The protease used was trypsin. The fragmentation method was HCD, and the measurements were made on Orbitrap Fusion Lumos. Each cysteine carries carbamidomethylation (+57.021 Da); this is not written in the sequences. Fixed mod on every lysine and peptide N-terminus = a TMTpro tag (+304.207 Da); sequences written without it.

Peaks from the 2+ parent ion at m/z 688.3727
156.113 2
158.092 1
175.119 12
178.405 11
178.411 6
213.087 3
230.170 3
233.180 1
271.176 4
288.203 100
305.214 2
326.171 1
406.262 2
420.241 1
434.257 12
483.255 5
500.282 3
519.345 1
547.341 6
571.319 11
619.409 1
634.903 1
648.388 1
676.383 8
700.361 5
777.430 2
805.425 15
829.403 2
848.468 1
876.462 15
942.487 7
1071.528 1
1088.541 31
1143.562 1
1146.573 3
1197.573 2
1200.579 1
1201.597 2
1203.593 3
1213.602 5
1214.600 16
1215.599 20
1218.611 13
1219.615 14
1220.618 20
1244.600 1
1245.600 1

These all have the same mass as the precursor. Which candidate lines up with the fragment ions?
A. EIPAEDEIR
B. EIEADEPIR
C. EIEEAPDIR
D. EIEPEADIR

Answer: C

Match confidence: confident
Marked peaks: 158.09 is y1-NH3 | 175.12 is y1 | 213.09 is internal-PD | 271.18 is y2-NH3 | 288.20 is y2 | 305.21 is cleaved tag | 326.17 is internal-PDI | 406.26 is a1 | 434.26 is b1 | 483.26 is y4-NH3 | 500.28 is y4 | 519.35 is a2 | 547.34 is b2 | 571.32 is y5 | 648.39 is a3 | 676.38 is b3 | 700.36 is y6 | 777.43 is a4 | 805.43 is b4 | 829.40 is y7 | 848.47 is a5 | 876.46 is b5 | 942.49 is y8 | 1088.54 is b7